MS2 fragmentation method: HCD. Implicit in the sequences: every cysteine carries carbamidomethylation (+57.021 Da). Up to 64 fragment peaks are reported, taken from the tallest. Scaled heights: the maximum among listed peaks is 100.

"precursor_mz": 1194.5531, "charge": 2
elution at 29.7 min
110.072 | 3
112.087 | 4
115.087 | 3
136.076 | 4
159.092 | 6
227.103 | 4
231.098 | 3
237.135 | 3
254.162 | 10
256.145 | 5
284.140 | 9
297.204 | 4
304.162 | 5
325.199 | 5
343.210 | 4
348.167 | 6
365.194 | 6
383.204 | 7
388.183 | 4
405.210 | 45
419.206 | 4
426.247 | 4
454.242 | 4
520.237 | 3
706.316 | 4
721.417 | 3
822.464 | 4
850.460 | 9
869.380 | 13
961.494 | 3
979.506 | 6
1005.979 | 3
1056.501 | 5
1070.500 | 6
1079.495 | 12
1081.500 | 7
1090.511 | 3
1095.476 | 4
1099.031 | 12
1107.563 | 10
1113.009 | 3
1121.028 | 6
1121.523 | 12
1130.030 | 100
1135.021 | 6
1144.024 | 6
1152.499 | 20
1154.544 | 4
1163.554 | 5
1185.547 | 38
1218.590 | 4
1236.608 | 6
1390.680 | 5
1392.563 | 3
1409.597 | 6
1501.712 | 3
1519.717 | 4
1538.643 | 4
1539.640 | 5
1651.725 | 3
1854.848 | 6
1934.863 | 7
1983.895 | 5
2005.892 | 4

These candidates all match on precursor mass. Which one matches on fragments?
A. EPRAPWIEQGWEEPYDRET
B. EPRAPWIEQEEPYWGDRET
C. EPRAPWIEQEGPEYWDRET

Final answer: C, EPRAPWIEQEGPEYWDRET.

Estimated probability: 99%
Fragment assignments: 112.087 imm. R-NH3, 136.076 imm. Y, 159.092 imm. W, 227.103 b2, 231.098 y2-H2O, 254.162 PR internal, 256.145 PW-CO internal, 284.140 PW internal, 325.199 PRA internal, 365.194 b3-H2O, 383.204 b3, 388.183 y3-NH3, 405.210 y3, 426.247 a4, 454.242 b4, 520.237 y4, 706.316 y5, 721.417 PRAPWI internal, 822.464 a7, 850.460 b7, 869.380 y6, 961.494 b8-H2O, 979.506 b8, 1070.500 b17(2+), 1081.500 y17(2+), 1095.476 y8, 1107.563 b9, 1121.028 y18-H2O(2+), 1121.523 y18-NH3(2+), 1130.030 y18(2+), 1135.021 b18(2+), 1152.499 y9, 1185.547 parent-H2O(2+), 1218.590 b10-H2O, 1236.608 b10, 1390.680 b12, 1392.563 y11-NH3, 1409.597 y11, 1501.712 b13-H2O, 1519.717 b13, 1538.643 y12, 1539.640 y12+i, 1651.725 y13, 1934.863 y15, 1983.895 b16, 2005.892 y16